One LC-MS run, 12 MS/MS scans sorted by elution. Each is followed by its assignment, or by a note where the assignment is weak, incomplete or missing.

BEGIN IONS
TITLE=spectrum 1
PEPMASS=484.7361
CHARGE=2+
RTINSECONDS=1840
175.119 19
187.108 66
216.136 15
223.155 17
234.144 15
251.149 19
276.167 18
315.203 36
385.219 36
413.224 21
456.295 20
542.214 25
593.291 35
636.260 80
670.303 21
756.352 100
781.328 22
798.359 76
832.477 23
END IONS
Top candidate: GLQAEDVSK with a sodium ion in place of a proton (+21.982 Da) (unlocalised) (confidence 0.90)
Peak identities: y2-H2O 216.136; y2 234.144; y3-H2O 315.203; b6 636.260; y6 670.303; y7-NH3 781.328; y7 798.359

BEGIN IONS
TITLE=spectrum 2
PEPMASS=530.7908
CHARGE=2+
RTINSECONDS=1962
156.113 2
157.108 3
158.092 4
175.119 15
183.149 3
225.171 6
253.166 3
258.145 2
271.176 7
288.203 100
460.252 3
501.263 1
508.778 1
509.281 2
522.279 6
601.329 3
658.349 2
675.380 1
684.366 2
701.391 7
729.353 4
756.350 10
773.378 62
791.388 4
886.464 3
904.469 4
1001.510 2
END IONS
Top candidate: RITD[Carbamidomethyl]TEIR (confidence 0.55); alternatively RITDTE[Carbamidomethyl]IR (confidence 0.20)
The peaks do not settle the modification site.
Peak identities (first sequence): y1-H2O 157.108; y1-NH3 158.092; y1 175.119; b2-NH3 253.166; y2-NH3 271.176; y2 288.203; y4-NH3 501.263; precursor-NH3++ 522.279; b6-NH3 756.350; b6 773.378; y6 791.388; b7 886.464; y7 904.469

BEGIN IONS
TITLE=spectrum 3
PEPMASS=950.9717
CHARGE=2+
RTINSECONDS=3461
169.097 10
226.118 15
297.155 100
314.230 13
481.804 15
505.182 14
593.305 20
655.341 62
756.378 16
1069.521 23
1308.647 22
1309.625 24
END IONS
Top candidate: PAQPQAPAAPSETPPAADGK (confidence 0.90)
Modified residues: none | Formula: C82H129N23O29 | Theoretical neutral mass: 1899.9327 Da | Matched intensity: 80% | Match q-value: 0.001
Peak identities: b2 169.097; internal-QP 226.118; b3 297.155; b6 593.305; y7 655.341; y8 756.378; y11 1069.521; y14 1308.647

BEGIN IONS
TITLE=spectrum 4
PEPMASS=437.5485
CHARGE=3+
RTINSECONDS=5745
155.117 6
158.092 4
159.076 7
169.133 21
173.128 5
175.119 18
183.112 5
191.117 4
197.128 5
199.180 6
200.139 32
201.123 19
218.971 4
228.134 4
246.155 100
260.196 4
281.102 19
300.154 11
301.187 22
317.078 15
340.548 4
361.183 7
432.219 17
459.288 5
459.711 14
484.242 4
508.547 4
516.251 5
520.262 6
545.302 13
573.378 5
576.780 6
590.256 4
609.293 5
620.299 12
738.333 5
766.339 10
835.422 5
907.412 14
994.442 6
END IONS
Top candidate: ASNAISAELADAR plus a sodium ion in place of a proton (+21.982 Da), site not determined (confidence 0.90)
Peak identities: y1-NH3 158.092; b2 159.076; internal-IS-CO 173.128; y1 175.119; internal-IS-H2O 183.112; internal-IS 201.123; y2 246.155; internal-LAD 300.154; y3 361.183; y4 432.219; y9++ 484.242; y5 545.302; y11++ 576.780; y12++ 620.299; a8 738.333; b8 766.339

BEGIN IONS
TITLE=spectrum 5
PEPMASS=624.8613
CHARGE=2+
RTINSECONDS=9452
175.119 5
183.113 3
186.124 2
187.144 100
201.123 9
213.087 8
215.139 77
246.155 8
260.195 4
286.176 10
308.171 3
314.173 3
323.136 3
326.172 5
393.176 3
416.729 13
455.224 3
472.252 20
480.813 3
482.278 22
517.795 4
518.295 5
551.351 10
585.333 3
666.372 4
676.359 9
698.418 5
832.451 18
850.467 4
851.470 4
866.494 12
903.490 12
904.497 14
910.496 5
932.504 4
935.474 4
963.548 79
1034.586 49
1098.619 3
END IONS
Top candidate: TLAPSLDLVGKI and a sodium ion in place of a proton (+21.982 Da), position not fixed by the fragments (confidence 0.90)
Peak identities: internal-SL-H2O 183.113; internal-GK 186.124; a2 187.144; internal-SL 201.123; b2 215.139; y2 260.195; b3 286.176; y9++ 482.278; y10++ 517.795; y10++ M+1 518.295; y6 666.372; y8 866.494; b9 932.504; y9 963.548; y10 1034.586

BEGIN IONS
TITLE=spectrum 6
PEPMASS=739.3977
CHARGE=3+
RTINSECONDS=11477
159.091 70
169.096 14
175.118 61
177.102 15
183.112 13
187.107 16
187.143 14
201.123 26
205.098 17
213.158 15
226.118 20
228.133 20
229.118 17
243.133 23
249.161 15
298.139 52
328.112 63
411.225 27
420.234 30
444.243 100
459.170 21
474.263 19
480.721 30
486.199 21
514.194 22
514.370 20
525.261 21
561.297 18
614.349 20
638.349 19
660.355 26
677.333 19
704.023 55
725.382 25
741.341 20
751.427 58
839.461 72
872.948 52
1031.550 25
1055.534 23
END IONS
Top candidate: LNPAELLIPDDWPQGLPAEK (confidence 0.90)
Modified residues: none | Formula: C102H158N24O31 | Theoretical neutral mass: 2215.1525 Da | Matched intensity: 49% | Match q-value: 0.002
Peak identities: immonium W 159.091; b2 228.133; internal-PAE 298.139; internal-PDD 328.112; y8-H2O++ 411.225; y8++ 420.234; y4 444.243; internal-PDDW 514.194; b5 525.261; y6 614.349; b6 638.349; y7-NH3 725.382; b7 751.427; y8 839.461

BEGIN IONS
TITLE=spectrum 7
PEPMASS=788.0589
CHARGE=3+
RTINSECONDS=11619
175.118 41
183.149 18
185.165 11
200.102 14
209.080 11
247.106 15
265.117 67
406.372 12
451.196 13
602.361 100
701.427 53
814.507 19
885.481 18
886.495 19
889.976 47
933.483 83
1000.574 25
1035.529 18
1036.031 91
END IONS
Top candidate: EYGFSGFPVVEQGELVGIVTGR plus a sodium ion in place of a proton (+21.982 Da), site not determined (confidence 0.40)
Peak identities: y1 175.118; a2 265.117; y6 602.361; y7 701.427; y8 814.507; y17++ 889.976; y18++ 933.483; y10 1000.574; y20++ 1035.529

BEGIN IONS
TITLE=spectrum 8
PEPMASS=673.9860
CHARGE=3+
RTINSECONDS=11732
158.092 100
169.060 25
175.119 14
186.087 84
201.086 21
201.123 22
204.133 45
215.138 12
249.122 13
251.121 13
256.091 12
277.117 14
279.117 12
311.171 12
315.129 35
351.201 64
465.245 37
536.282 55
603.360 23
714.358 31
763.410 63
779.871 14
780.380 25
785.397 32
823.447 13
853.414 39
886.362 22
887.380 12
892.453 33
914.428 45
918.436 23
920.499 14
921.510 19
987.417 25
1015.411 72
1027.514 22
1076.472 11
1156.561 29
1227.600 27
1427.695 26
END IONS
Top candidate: NAEFMSLAEIEGGIANFGK + a sodium ion in place of a proton (+21.982 Da) (site open) (confidence 0.90)
Peak identities: a2 158.092; b2-NH3 169.060; b2 186.087; internal-AE 201.086; internal-SL 201.123; y2 204.133; internal-EF-CO 249.122; internal-FM-CO 251.121; internal-EF 277.117; internal-FM 279.117; b3 315.129; y3 351.201; y4 465.245; y5 536.282; y14++ 714.358; y8 763.410; y15++ 779.871; y16++ 853.414; y9 914.428; y10 1027.514; y11 1156.561; y12 1227.600; y14 1427.695

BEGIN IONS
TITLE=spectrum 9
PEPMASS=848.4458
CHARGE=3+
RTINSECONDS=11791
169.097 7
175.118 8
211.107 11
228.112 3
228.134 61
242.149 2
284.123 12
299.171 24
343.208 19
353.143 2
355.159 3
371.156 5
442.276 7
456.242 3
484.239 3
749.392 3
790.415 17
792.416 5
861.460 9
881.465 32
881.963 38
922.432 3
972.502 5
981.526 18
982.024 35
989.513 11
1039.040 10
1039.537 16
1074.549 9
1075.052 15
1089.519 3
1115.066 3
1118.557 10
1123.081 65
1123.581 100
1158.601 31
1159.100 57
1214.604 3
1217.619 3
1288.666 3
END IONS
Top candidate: unidentified

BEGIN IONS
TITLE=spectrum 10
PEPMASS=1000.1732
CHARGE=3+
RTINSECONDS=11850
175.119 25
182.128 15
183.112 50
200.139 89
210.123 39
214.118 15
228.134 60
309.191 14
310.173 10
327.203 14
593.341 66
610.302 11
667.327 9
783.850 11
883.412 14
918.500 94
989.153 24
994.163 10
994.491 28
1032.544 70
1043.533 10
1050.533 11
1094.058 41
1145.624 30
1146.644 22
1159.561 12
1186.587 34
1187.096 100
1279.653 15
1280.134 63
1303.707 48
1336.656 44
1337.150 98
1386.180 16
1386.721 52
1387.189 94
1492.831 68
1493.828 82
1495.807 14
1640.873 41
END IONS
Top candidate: QVVNWGESTFIQNGISAINPIDVTAFR + a sodium ion in place of a proton (+21.982 Da) (site open) (confidence 0.40)
Peak identities: y1 175.119; a2 200.139; b2-H2O 210.123; internal-VN 214.118; b2 228.134; b3-H2O 309.191; b3-NH3 310.173; b3 327.203; y5 593.341; b5-NH3 610.302; b6-NH3 667.327; y8 918.500; precursor-H2O+++ 994.163; precursor-NH3+++ 994.491; y9 1032.544; y10 1145.624; y22++ 1186.587; y23++ 1279.653; y12 1303.707; y24++ 1336.656; y24++ M+1 1337.150; y25++ 1386.180

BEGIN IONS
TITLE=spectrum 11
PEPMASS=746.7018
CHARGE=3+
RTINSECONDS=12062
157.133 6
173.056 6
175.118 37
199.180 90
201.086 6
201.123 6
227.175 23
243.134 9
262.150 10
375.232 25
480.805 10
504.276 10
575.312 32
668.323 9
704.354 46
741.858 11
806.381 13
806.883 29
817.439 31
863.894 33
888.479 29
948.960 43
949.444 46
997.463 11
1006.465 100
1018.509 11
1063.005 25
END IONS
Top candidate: LLDGLDEFGPAAEALEAELSR plus a sodium ion in place of a proton (+21.982 Da), site not determined (confidence 0.90)
Peak identities: internal-DG 173.056; y1 175.118; a2 199.180; internal-EA 201.086; internal-LS 201.123; b2 227.175; internal-LE 243.134; y2 262.150; y3 375.232; y4 504.276; y5 575.312; y13++ 668.323; y6 704.354; y14++ 741.858; y15++ 806.381; y7 817.439; y16++ 863.894; y8 888.479; y18++ 948.960; y19-H2O++ 997.463; y19++ 1006.465; y20++ 1063.005

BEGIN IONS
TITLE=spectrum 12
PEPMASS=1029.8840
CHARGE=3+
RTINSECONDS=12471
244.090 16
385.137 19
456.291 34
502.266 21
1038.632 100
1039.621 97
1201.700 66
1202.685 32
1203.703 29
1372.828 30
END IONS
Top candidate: SPSFVAETLAENLDQLAVYPTTLGLPALR via the M+1 peak (confidence 0.55)
Peak identities: internal-EN 244.090; y4 456.291; internal-PSFVA 502.266; y10 1038.632; y11 1201.700

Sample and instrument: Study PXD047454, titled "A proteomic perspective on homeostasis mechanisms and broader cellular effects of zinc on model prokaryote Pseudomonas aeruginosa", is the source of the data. Organism(s): Pseudomonas aeruginosa PAO1. Proteomic study of how zinc availability affects Pseudomonas aeruginosa, comparing cultures grown in M9 minimal medium with or without 14.2 µM added Zn2+. Strain MPAO1 and a cntM knockout unable to make the zinc-complexing metabolite pseudopaline were used, with biological triplicates analysed by both DDA and DIA. Sample details: material: cells; medium: M9 minimal medium; time: 16 h (mid-log phase). The enzyme used for digestion was trypsin. Recorded on Q Exactive.